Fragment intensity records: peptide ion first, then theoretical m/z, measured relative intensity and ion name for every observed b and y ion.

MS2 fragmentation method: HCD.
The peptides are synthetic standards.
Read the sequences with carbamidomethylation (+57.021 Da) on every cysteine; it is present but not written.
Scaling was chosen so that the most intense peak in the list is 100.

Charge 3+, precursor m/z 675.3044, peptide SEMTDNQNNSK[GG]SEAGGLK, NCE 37
147.113 27 y1
217.082 100 b2
260.197 9 y2
317.218 12 y3
348.122 7 b3
374.240 34 y4
445.277 39 y5
495.764 3 y9^2+
574.320 23 y6
661.352 85 y7
788.372 7 y14^2+
838.895 5 y15^2+
903.489 17 y8
990.521 26 y9
1104.564 18 y10
1218.607 20 y11

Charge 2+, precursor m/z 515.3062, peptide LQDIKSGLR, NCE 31
242.150 30 b2
343.198 3 b6^2+
345.224 12 y3
458.764 1 y8^2+
788.462 100 y7
916.521 1 y8

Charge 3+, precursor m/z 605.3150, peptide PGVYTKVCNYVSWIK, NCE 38
147.113 73 y1
155.081 100 b2
254.150 37 b3
260.197 32 y2
417.213 8 b4
446.276 18 y3
518.261 6 b5
533.308 33 y4
591.784 4 b10^2+
632.377 14 y5
646.356 8 b6
648.842 4 y10^2+
699.366 6 y11^2+
780.898 3 y12^2+
795.440 10 y6
858.943 3 y14^2+
909.483 8 y7
1019.498 4 b9
1069.514 19 y8
1168.582 18 y9
1296.677 4 y10
1397.725 3 y11

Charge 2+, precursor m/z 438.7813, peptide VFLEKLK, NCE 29
147.113 43 y1
247.144 36 b2
260.197 17 y2
315.713 5 y5^2+
360.228 5 b3
388.292 19 y3
389.247 18 y6^2+
489.271 5 b4
517.334 21 y4
630.419 100 y5
777.487 52 y6

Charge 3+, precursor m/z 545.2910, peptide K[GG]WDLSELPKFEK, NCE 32
147.113 17 y1
324.689 33 y5^2+
381.231 10 y6^2+
423.224 18 y3
429.224 5 b2
489.269 10 y8^2+
544.251 11 b3
551.319 9 y4
603.324 21 y10^2+
648.372 100 y5
657.336 11 b4
696.364 14 y11^2+
744.367 13 b5
761.456 19 y6
873.410 28 b6
890.498 11 y7
977.530 16 y8
986.494 6 b7
1090.614 4 y9
1205.641 5 y10

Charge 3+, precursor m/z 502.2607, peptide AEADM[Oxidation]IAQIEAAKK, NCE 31
147.113 43 y1
201.087 100 b2
272.124 9 b3
275.208 17 y2
330.208 6 y6^2+
346.245 15 y3
387.151 4 b4
394.237 2 y7^2+
417.282 32 y4
429.756 9 y8^2+
486.298 6 y9^2+
534.186 17 b5
546.325 43 y5
559.816 30 y10^2+
617.329 30 y11^2+
647.271 19 b6
652.848 89 y12^2+
659.409 36 y6
717.369 15 y13^2+
718.308 6 b7
787.467 40 y7
846.366 6 b8
858.504 51 y8
971.588 15 y9